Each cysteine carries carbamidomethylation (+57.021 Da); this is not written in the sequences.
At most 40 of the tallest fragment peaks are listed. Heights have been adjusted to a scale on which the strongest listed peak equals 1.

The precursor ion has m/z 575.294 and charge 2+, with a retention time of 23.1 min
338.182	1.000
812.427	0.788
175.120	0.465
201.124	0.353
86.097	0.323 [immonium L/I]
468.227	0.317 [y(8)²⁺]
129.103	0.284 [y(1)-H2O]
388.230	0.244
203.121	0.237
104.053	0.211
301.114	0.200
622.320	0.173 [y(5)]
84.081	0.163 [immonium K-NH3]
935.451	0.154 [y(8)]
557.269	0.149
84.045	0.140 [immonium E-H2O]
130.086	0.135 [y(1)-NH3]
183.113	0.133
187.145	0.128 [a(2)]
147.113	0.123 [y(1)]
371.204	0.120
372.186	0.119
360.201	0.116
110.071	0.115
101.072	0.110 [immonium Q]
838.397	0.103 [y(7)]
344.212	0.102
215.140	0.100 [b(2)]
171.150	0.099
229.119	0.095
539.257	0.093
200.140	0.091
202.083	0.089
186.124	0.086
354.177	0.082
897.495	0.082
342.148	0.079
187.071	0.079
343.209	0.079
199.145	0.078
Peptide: ITPSEPQYSK
Estimated probability: 0.90
Competing matches: n/a
PTMs: none
Chemical formula: C51H80N12O18
Calculated monoisotopic mass: 1148.5714 Da
Explained intensity: 30%
Backbone bonds with an ion: 4 of 9
Organism: Mus musculus

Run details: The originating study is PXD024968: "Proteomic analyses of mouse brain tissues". The biological material was derived from Mus musculus. Digested with trypsin. The instrument in this experiment was Q Exactive HF; ions were fragmented by HCD.